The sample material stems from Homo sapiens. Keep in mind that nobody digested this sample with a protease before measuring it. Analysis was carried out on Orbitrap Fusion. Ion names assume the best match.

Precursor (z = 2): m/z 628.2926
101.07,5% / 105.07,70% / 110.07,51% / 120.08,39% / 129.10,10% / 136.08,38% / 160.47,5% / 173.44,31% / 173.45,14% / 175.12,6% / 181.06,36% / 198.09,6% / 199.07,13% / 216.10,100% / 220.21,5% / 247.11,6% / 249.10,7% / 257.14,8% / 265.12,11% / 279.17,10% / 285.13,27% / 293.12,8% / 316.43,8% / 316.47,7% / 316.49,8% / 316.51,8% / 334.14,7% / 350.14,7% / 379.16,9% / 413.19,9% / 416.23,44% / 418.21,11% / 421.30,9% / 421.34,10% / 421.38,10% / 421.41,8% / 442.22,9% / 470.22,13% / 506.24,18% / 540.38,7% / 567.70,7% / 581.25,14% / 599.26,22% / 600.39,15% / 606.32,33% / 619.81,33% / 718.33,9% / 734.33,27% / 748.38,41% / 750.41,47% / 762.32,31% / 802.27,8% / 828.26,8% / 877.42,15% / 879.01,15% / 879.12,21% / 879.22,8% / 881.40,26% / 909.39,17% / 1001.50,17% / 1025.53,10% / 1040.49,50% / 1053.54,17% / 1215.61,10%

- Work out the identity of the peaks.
  b2 (216.10), immonium H (110.07), y8 (1040.49), y3 (416.23), y6 (748.38), immonium F (120.08), immonium Y (136.08), y7 (877.42), b2-NH3 (199.07), int(GFQH) (470.22), y2 (279.17), int(FQH) (413.19), b3 (379.16), int(EGF) (334.14), int(YEG) (350.14), b2-H2O (198.09), immonium Q (101.07)

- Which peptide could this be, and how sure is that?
  SQYEGFQHFL (confidence 0.99)